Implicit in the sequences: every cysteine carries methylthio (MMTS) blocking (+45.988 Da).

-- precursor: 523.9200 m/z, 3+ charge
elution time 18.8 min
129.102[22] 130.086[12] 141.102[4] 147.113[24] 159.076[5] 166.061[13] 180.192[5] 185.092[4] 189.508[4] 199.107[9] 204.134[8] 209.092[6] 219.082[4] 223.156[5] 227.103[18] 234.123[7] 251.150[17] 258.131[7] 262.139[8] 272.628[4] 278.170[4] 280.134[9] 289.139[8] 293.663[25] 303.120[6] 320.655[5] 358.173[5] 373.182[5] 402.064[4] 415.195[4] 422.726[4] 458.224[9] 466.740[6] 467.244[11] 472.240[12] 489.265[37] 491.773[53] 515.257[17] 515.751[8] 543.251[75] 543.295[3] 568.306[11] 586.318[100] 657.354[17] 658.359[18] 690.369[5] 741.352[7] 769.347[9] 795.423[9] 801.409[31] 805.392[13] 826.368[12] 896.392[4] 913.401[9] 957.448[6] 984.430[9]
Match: EREQPEGSAPPSTGK
Probability: 0.99
Monoisotopic mass: 1568.7431 Da | Intensity explained: 65% | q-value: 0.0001 | Neutral mass: 1568.738 Da
Peak assignments:
129.102[22](y1-H2O) 130.086[12](y1-NH3) 141.102[4](none) 147.113[24](y1) 159.076[5](SA internal) 166.061[13](none) 180.192[5](none) 185.092[4](PS internal) 189.508[4](none) 199.107[9](PE-CO internal) 204.134[8](y2) 209.092[6](PE-H2O internal) 219.082[4](none) 223.156[5](none) 227.103[18](PE internal) 234.123[7](none) 251.150[17](none) 258.131[7](none) 262.139[8](none) 272.628[4](none) 278.170[4](none) 280.134[9](none) 289.139[8](none) 293.663[25](y6^2) 303.120[6](none) 320.655[5](b5^2) 358.173[5](none) 373.182[5](none) 402.064[4](none) 415.195[4](b3) 422.726[4](none) 458.224[9](none) 466.740[6](none) 467.244[11](none) 472.240[12](y5-NH3) 489.265[37](y5) 491.773[53](none) 515.257[17](a4) 515.751[8](none) 543.251[75](b4) 543.295[3](none) 568.306[11](y6-H2O) 586.318[100](y6) 657.354[17](y7) 658.359[18](none) 690.369[5](none) 741.352[7](a6) 769.347[9](b6) 795.423[9](none) 801.409[31](y9) 805.392[13](none) 826.368[12](b7) 896.392[4](none) 913.401[9](b8) 957.448[6](none) 984.430[9](b9)

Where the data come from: The sample derives from Marchantia polymorpha. Peptides were generated by digestion with trypsin. Fragmentation by HCD; spectra measured on Orbitrap Exploris 480.